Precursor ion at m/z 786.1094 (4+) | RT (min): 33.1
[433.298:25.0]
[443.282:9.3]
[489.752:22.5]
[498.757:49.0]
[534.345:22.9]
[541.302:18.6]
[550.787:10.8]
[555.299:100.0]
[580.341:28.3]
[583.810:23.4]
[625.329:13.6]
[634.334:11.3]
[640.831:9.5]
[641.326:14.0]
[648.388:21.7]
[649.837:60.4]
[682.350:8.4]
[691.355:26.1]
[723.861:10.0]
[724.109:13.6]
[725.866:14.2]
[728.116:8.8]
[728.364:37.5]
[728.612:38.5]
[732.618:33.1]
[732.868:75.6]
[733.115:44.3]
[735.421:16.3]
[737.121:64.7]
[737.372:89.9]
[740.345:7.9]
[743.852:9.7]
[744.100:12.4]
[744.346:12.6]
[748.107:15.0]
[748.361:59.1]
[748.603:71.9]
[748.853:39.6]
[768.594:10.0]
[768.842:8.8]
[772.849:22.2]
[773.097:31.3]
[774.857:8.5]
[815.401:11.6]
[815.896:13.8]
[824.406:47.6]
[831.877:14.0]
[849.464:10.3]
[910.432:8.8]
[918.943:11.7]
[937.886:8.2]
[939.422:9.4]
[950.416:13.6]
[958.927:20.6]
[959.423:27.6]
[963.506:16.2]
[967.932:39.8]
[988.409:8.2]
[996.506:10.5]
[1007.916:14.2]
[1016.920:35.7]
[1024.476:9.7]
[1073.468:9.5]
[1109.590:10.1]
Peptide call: (tmt)-NVHGGSTNLGTNNS(ph)T(ph)PTHNNSNTGK(tmt), 50%; or (tmt)-NVHGGSTNLGT(ph)NNST(ph)PTHNNSNTGK(tmt), 25%; or (tmt)-NVHGGSTNLGTNNST(ph)PT(ph)HNNSNTGK(tmt), 10%; or (tmt)-NVHGGSTNLGTNNS(ph)TPT(ph)HNNSNTGK(tmt), 5%
From protein: Bromodomain protein 2, putative (PF3D7_1212900, Q8I5S4)
Position in protein: 422-446
Ion assignments (best match):
[433.298:25.0] (y2)
[443.282:9.3] (b2)
[489.752:22.5] (b8-H2O 2+)
[498.757:49.0] (b8 2+)
[534.345:22.9] (y3)
[541.302:18.6] (n/a)
[550.787:10.8] (y8 2+)
[555.299:100.0] (b9 2+)
[580.341:28.3] (b3)
[583.810:23.4] (b10 2+)
[625.329:13.6] (b11-H2O 2+)
[634.334:11.3] (b11 2+)
[640.831:9.5] (y10-H2O 2+)
[641.326:14.0] (y10-NH3 2+)
[648.388:21.7] (y4)
[649.837:60.4] (y10 2+)
[682.350:8.4] (b12-H2O 2+)
[691.355:26.1] (b12 2+)
[723.861:10.0] (n/a)
[724.109:13.6] (n/a)
[725.866:14.2] (n/a)
[728.116:8.8] (n/a)
[728.364:37.5] (n/a)
[728.612:38.5] (n/a)
[732.618:33.1] (n/a)
[732.868:75.6] (n/a)
[733.115:44.3] (n/a)
[735.421:16.3] (y5)
[737.121:64.7] (n/a)
[737.372:89.9] (n/a)
[740.345:7.9] (y11 2+)
[743.852:9.7] (n/a)
[744.100:12.4] (n/a)
[744.346:12.6] (n/a)
[748.107:15.0] (n/a)
[748.361:59.1] (n/a)
[748.603:71.9] (n/a)
[748.853:39.6] (n/a)
[768.594:10.0] (n/a)
[768.842:8.8] (n/a)
[772.849:22.2] (n/a)
[773.097:31.3] (n/a)
[774.857:8.5] (y12-H3PO4 2+)
[815.401:11.6] (n/a)
[815.896:13.8] (n/a)
[824.406:47.6] (n/a)
[831.877:14.0] (b14 2+)
[849.464:10.3] (y6)
[910.432:8.8] (n/a)
[918.943:11.7] (n/a)
[937.886:8.2] (y14 2+)
[939.422:9.4] (y15-H3PO4 2+)
[950.416:13.6] (n/a)
[958.927:20.6] (n/a)
[959.423:27.6] (n/a)
[963.506:16.2] (y7)
[967.932:39.8] (y16-H3PO4 2+)
[988.409:8.2] (y15 2+)
[996.506:10.5] (b8)
[1007.916:14.2] (y16-H2O 2+)
[1016.920:35.7] (y16 2+)
[1024.476:9.7] (y17-H3PO4 2+)
[1073.468:9.5] (y17 2+)
[1109.590:10.1] (b9)

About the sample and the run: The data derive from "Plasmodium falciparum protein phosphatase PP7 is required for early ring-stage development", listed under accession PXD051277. The sample originates from Plasmodium falciparum 3D7. Protein cleavage by trypsin. Fragmentation by CID; spectra measured on Orbitrap Eclipse.